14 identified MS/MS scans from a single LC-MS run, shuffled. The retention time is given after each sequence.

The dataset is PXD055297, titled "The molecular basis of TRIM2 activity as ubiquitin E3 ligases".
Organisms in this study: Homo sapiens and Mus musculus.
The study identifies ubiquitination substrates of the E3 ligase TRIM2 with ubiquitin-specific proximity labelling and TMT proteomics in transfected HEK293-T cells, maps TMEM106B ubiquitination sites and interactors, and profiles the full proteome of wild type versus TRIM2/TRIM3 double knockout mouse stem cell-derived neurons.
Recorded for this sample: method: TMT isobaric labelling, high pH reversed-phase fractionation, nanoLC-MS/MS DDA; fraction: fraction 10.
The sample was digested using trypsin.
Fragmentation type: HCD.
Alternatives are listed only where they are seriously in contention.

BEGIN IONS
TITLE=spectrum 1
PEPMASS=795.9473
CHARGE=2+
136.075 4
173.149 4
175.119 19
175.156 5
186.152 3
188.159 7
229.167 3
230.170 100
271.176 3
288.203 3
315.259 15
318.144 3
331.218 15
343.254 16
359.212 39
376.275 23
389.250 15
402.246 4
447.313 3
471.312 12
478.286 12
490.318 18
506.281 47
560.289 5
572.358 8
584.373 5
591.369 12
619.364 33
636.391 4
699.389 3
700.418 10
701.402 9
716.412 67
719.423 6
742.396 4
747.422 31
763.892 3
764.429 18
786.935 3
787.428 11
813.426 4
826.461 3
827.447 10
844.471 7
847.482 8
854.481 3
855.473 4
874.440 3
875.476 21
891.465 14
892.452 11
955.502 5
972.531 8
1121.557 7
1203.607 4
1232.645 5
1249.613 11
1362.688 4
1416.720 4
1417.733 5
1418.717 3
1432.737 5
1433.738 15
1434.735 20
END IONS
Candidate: [TMT6plex]-EFIQQPENK[TMT6plex]
Chance of being right: 99%
Matched peaks:
intact tag	230.170
y4	716.412
b2	506.281
b1	359.212
b3	619.364
b4	747.422
y1	376.275
b5	875.476
y2	490.318
a1	331.218
a2	478.286
a3	591.369
p-NH3^2+	787.428
y5-NH3	827.447
a5	847.482
b6	972.531
y5	844.471
a4	719.423
b6-NH3	955.502
y4-NH3	699.389
p-H2O^2+	786.935
y5-H2O	826.461
Eluted at 43.9 min

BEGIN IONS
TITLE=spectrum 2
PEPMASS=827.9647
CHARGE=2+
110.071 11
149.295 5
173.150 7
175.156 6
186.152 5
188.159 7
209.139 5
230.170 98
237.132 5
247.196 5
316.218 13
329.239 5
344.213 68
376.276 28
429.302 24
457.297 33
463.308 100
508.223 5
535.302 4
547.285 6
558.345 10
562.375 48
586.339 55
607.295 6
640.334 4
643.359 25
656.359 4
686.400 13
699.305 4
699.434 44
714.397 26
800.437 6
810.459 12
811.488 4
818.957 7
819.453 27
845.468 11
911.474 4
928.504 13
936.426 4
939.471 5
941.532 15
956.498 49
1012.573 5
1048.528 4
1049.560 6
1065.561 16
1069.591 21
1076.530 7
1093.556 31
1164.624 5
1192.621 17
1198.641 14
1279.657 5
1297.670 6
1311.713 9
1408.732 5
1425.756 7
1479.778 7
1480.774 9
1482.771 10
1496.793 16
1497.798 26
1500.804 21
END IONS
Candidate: [TMT6plex]-NLEGANQHVSK[TMT6plex]
Chance of being right: 99%
Matched peaks:
y2	463.308
intact tag	230.170
b1	344.213
b3	586.339
b7	956.498
y3	562.375
y4	699.434
b2	457.297
b8	1093.556
y1	376.276
p-NH3^2+	819.453
b5	714.397
b4	643.359
a2	429.302
y8	1069.591
b9	1192.621
a8	1065.561
y6	941.532
y9	1198.641
a7	928.504
a5	686.400
a1	316.218
y5-NH3	810.459
immonium H	110.071
a3	558.345
y10	1311.713
b8-NH3	1076.530
p-H2O^2+	818.957
b8^2+	547.285
a9	1164.624
y7	1012.573
b7-NH3	939.471
b10	1279.657
y8^2+	535.302
y10^2+	656.359
b10^2+	640.334
Eluted at 25.3 min

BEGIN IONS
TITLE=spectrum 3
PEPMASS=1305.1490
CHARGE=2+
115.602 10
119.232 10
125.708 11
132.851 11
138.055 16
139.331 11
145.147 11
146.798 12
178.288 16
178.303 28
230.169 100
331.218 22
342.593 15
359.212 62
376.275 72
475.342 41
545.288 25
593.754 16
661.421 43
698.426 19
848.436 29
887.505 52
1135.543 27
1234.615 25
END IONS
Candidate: [TMT6plex]-EWTTTTGEVMNENPEWVK[TMT6plex]
Chance of being right: 99%
Matched peaks:
intact tag	230.169
y1	376.275
b1	359.212
y5	887.505
y3	661.421
y2	475.342
b5	848.436
b8	1135.543
b2	545.288
b9	1234.615
a1	331.218
Eluted at 75.9 min

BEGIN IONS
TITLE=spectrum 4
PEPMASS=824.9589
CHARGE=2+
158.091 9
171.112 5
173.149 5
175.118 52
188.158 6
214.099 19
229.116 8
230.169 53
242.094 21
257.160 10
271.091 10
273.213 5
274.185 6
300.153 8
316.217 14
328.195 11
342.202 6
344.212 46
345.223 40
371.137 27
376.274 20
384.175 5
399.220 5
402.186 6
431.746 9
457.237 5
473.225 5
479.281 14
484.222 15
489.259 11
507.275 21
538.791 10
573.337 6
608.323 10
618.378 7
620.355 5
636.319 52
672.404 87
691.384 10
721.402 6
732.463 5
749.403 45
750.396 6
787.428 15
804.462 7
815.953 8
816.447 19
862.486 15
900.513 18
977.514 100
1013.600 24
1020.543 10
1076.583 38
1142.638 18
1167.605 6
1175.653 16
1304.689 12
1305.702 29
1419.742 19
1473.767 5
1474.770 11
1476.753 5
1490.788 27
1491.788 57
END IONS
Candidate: [TMT6plex]-NYELLDVVEAVR
Chance of being right: 99%
Matched peaks:
b6	977.514
y6	672.404
intact tag	230.169
y1	175.118
b3	636.319
b1	344.212
b4	749.403
y3	345.223
b7	1076.583
y11	1305.702
y9	1013.600
b2	507.275
p-NH3^2+	816.447
y10	1142.638
y8	900.513
b8	1175.653
b5	862.486
y7	787.428
a2	479.281
a1	316.217
b9	1304.689
y3-NH3	328.195
b2-H2O	489.259
y2-NH3	257.160
a3	608.323
y1-NH3	158.091
p-H2O^2+	815.953
internal VEA	300.153
internal LD	229.116
y5	573.337
y2	274.185
internal LLD	342.202
a4	721.402
internal VVEA	399.220
y4-NH3	457.237
internal AV	171.112
Eluted at 86.3 min

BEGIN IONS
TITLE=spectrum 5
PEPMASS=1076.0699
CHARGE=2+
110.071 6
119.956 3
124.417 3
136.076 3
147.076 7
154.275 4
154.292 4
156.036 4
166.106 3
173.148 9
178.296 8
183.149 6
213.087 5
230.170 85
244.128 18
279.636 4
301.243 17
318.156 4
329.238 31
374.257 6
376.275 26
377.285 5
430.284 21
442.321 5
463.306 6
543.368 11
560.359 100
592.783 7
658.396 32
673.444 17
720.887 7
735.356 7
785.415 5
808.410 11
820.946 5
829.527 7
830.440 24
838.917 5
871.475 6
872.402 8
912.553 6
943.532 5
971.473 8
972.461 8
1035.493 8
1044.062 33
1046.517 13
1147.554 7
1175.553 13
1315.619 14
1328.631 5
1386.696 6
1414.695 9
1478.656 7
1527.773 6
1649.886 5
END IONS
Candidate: [TMT6plex]-VTLDGDSEEM[Oxidation]GVIPSK[TMT6plex]
Chance of being right: 99%
Matched peaks:
y3	560.359
intact tag	230.170
p-CH4SO^2+	1044.062
b4	658.396
b1	329.238
y1	376.275
b6	830.440
b2	430.284
a1	301.243
y4	673.444
b11-CH4SO	1315.619
b9	1175.553
b8	1046.517
b3	543.368
y6	829.527
b13-CH4SO	1527.773
y2	463.306
Eluted at 60.6 min

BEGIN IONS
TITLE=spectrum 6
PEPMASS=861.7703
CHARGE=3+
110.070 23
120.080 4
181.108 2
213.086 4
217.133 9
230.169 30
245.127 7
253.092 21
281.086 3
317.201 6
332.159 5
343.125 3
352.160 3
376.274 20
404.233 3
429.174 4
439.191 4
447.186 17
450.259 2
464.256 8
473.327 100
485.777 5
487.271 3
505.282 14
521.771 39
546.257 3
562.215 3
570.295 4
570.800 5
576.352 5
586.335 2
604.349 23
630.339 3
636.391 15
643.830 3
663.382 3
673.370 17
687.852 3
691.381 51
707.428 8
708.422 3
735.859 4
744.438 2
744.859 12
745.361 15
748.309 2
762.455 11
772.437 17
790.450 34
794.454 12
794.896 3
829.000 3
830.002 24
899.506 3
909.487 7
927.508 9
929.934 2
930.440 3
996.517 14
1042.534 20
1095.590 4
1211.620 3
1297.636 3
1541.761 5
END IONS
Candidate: [TMT6plex]-SSTVSVHDPFSDVSDSAYPK[TMT6plex]
Chance of being right: 99%
Matched peaks:
y2	473.327
b5	691.381
b8^2+	521.771
b6	790.450
intact tag	230.169
b4	604.349
immonium H	110.070
internal HD	253.092
b8	1042.534
y1	376.274
internal DPFS	447.186
b5-H2O	673.370
b6-H2O	772.437
y3	636.391
b12^2+ iso1	745.361
b3	505.282
y7	996.517
b12^2+	744.859
y5	794.454
a6	762.455
b7	927.508
internal PF-CO	217.133
b7^2+	464.256
y4	707.428
y6	909.487
internal PF	245.127
b1	317.201
a4	576.352
b9^2+ iso1	570.800
internal PFS	332.159
y12	1541.761
immonium F	120.080
b9^2+	570.295
y8	1095.590
b12-H2O^2+	735.859
internal SVHD	439.191
internal DP	213.086
b10^2+	643.830
b16-H2O^2+ iso1	930.440
internal PFSDV	546.257
b2	404.233
b3-H2O	487.271
internal VHD	352.160
a5	663.382
y10	1297.636
b4-H2O	586.335
b16-H2O^2+	929.934
Eluted at 62.4 min

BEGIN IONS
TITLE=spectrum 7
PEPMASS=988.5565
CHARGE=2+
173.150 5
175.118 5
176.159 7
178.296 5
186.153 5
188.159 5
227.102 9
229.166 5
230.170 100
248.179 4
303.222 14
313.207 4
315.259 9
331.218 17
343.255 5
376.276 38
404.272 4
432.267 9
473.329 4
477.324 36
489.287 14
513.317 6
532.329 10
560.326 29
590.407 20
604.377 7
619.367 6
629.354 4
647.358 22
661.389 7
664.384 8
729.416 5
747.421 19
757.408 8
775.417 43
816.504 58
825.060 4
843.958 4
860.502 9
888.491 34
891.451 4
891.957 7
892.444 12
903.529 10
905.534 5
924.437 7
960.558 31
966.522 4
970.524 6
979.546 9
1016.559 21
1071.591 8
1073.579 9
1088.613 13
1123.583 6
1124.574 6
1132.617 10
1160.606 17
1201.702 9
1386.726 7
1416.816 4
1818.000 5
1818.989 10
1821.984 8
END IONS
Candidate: [TMT6plex]-TTGASQLQGSPEITK[TMT6plex]
Chance of being right: 99%
Matched peaks:
intact tag	230.170
y5	816.504
b6	775.417
y1	376.276
y2	477.324
b7	888.491
y7	960.558
b4	560.326
b5	647.358
b8	1016.559
y3	590.407
a6	747.421
b10	1160.606
b1	331.218
a1	303.222
b3	489.287
y8	1088.613
a10	1132.617
a4	532.329
y6	903.529
b9	1073.579
a7	860.502
y9	1201.702
internal PE	227.102
b2	432.267
p-H2O^2+	979.546
b6-H2O	757.408
y8-NH3	1071.591
a2	404.272
b5-H2O	629.354
Eluted at 43.6 min

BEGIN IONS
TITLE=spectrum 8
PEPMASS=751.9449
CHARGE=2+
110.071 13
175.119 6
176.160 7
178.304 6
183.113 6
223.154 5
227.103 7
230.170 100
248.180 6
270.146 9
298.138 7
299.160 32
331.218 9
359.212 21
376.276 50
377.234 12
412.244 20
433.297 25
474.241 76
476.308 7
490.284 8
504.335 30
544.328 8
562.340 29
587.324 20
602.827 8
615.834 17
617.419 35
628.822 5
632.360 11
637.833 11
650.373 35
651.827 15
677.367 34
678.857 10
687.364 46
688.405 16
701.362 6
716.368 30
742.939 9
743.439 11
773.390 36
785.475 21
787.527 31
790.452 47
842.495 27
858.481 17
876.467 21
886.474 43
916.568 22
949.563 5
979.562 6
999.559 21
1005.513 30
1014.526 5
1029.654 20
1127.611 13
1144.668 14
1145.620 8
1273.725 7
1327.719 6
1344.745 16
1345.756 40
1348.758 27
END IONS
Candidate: [TMT6plex]-EDIEGILQK[TMT6plex]
Chance of being right: 99%
Matched peaks:
intact tag	230.170
b2	474.241
y1	376.276
b6	886.474
b5	773.390
y3	617.419
y5	787.527
b4	716.368
y2	504.335
y6	916.568
b1	359.212
b7	999.559
y7	1029.654
b3	587.324
a6	858.481
b8	1127.611
p-NH3^2+	743.439
p-H2O^2+	742.939
a1	331.218
Eluted at 68.2 min

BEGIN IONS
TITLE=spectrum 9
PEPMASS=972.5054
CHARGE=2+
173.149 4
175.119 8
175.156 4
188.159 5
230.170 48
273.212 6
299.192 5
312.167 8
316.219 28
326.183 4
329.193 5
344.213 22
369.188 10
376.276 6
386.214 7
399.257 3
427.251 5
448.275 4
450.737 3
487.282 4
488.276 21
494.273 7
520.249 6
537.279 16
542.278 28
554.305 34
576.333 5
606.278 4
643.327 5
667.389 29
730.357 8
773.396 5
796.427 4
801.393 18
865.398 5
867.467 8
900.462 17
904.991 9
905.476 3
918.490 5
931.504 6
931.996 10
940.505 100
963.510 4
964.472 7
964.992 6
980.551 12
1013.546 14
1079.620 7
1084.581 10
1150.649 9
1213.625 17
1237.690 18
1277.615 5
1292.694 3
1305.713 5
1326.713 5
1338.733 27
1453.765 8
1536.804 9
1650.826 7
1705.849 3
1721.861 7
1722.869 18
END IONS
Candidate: [TMT6plex]-NM[Oxidation]DTSAVLAEIPAGPGR
Chance of being right: 99%
Matched peaks:
p-CH4SO^2+	940.505
intact tag	230.170
y6	554.305
y7	667.389
b3-CH4SO	542.278
a1	316.219
y14	1338.733
b1	344.213
b6-CH4SO	801.393
y13	1237.690
b10-CH4SO	1213.625
b7-CH4SO	900.462
y6-NH3	537.279
b8-CH4SO	1013.546
y10	980.551
y4-NH3	369.188
b9-CH4SO	1084.581
y16-CH4SO	1536.804
y12	1150.649
y15	1453.765
y1	175.119
b5-CH4SO	730.357
y9	867.467
y3-NH3	312.167
y11	1079.620
y4	386.214
b6	865.398
b2-CH4SO	427.251
y3	329.193
b4-CH4SO	643.327
b11-CH4SO	1326.713
b10	1277.615
b3	606.278
p-H2O^2+	963.510
y8	796.427
Eluted at 62.3 min

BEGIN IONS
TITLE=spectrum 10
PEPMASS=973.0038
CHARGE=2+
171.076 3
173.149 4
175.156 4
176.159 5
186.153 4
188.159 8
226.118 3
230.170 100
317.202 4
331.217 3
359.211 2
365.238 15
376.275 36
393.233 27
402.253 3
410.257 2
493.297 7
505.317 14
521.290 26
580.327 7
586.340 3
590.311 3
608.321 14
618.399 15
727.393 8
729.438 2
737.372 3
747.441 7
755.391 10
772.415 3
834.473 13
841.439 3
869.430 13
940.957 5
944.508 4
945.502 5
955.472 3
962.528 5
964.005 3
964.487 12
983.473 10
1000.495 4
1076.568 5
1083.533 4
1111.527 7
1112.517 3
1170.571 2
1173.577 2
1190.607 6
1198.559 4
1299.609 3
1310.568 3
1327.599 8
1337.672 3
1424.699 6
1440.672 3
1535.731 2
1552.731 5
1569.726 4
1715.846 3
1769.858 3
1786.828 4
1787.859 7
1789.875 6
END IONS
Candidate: [TMT6plex]-YQSFNNQSELEK[TMT6plex]
Chance of being right: 99%
Matched peaks:
intact tag	230.170
y1	376.275
b1	393.233
b2	521.290
a1	365.238
y3	618.399
b3	608.321
y2	505.317
y5	834.473
b5	869.430
p-NH3^2+	964.487
b6	983.473
b4	755.391
a4	727.393
b9	1327.599
a2	493.297
b7	1111.527
y4	747.441
a3	580.327
y8	1190.607
y10	1424.699
y7	1076.568
y6	962.528
y6-NH3	945.502
y6-H2O	944.508
a7	1083.533
b11	1569.726
b8	1198.559
b10	1440.672
y9	1337.672
b4-H2O	737.372
a6	955.472
b3-H2O	590.311
p-H2O^2+	964.005
b9-NH3	1310.568
a9	1299.609
a5	841.439
y4-H2O	729.438
a8	1170.571
y11-NH3	1535.731
y8-NH3	1173.577
Eluted at 48.7 min

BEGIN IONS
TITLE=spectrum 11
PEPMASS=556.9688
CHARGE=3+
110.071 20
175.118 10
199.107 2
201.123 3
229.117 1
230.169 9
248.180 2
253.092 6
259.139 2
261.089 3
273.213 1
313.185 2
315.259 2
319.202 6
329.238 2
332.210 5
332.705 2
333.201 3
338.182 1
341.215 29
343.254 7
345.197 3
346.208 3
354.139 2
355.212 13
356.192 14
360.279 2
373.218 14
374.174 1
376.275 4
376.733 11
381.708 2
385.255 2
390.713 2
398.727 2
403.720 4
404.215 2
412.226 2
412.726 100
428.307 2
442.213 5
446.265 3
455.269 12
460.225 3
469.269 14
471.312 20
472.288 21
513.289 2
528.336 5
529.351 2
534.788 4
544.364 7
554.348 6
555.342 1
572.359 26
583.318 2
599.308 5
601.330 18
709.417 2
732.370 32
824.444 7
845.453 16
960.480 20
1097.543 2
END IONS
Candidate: [TMT6plex]-LQTHDIMEVPTR
Chance of being right: 99%
Matched peaks:
b5^2+	412.726
y6	732.370
b3	572.359
y4	472.288
y8	960.480
immonium H	110.071
b2	471.312
y5	601.330
y7	845.453
b6^2+	469.269
y3	373.218
y3-NH3	356.192
b4^2+	355.212
y1	175.118
intact tag	230.169
a3	544.364
b5	824.444
b1	343.254
internal HD	253.092
b3-H2O	554.348
b8^2+	599.308
b5-H2O^2+	403.720
b7^2+	534.788
internal DI-CO	201.123
internal ME	261.089
b4-H2O^2+	346.208
b5-NH3^2+	404.215
internal THD	354.139
y9	1097.543
y5-H2O	583.318
internal PT	199.107
a1	315.259
b4	709.417
y2-NH3	259.139
internal IME	374.174
internal DI	229.117
Eluted at 51.2 min

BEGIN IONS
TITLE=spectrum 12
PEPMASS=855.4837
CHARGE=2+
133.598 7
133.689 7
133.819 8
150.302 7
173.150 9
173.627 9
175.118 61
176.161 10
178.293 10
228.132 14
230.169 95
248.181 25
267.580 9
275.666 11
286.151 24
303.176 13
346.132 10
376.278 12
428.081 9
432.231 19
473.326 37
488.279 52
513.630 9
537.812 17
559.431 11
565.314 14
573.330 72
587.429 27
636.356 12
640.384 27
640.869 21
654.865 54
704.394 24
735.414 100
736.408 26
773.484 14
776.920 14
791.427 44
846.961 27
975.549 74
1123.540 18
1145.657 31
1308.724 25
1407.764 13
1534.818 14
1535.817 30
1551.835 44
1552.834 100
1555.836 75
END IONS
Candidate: [TMT6plex]-K[TMT6plex]GESDVAYVQR
Chance of being right: 99%
Matched peaks:
y6	735.414
intact tag	230.169
b5	975.549
b7^2+	573.330
y1	175.118
b8^2+	654.865
b5^2+	488.279
b7	1145.657
b10	1535.817
p-NH3^2+	846.961
b1	587.429
b8	1308.724
b9^2+	704.394
y2-NH3	286.151
y10	1123.540
b6^2+	537.812
b3	773.484
internal VQ	228.132
y4	565.314
y2	303.176
b9	1407.764
y5	636.356
a1	559.431
Eluted at 28.5 min

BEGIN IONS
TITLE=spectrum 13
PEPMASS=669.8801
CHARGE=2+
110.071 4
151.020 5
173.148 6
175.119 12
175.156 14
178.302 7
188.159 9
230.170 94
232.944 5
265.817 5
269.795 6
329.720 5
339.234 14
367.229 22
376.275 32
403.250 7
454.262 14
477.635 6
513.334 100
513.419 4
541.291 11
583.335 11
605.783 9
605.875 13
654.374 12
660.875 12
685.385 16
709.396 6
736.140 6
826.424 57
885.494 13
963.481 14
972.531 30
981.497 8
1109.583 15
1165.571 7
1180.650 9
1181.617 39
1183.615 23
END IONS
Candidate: [TMT6plex]-HSSLGDHK[TMT6plex]
Chance of being right: 99%
Matched peaks:
y2	513.334
intact tag	230.170
b6	826.424
y1	376.275
y7	972.531
b1	367.229
y4	685.385
a1	339.234
b2	454.262
b7	963.481
y6	885.494
p-H2O^2+	660.875
b4	654.374
b3	541.291
immonium H	110.071
Eluted at 16.6 min

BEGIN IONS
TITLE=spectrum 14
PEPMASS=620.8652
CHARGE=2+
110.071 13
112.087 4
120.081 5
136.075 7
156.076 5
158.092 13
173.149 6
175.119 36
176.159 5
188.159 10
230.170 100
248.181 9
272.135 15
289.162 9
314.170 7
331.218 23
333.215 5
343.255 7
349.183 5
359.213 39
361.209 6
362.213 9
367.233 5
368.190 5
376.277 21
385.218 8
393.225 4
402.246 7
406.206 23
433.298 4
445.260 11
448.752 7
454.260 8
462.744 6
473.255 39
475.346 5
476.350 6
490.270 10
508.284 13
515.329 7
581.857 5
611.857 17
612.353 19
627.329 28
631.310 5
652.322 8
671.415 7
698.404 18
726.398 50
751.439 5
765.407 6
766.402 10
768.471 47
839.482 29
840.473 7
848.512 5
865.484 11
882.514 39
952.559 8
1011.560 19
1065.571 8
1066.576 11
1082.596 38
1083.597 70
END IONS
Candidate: [TMT6plex]-ENPGVLLGGR
Chance of being right: 99%
Matched peaks:
intact tag	230.170
b5	726.398
y8	768.471
b1	359.213
b2	473.255
y9	882.514
y1	175.119
b6	839.482
b4	627.329
a1	331.218
p-NH3^2+	612.353
a5	698.404
p-H2O^2+	611.857
y3-NH3	272.135
y1-NH3	158.092
y9-NH3	865.484
a2	445.260
y3	289.162
y4-NH3	385.218
b7	952.559
y4	402.246
y5	515.329
y7	671.415
internal PGVL	367.233
internal NPGV	368.190
y8-NH3	751.439
immonium R-NH3	112.087
Eluted at 49.1 min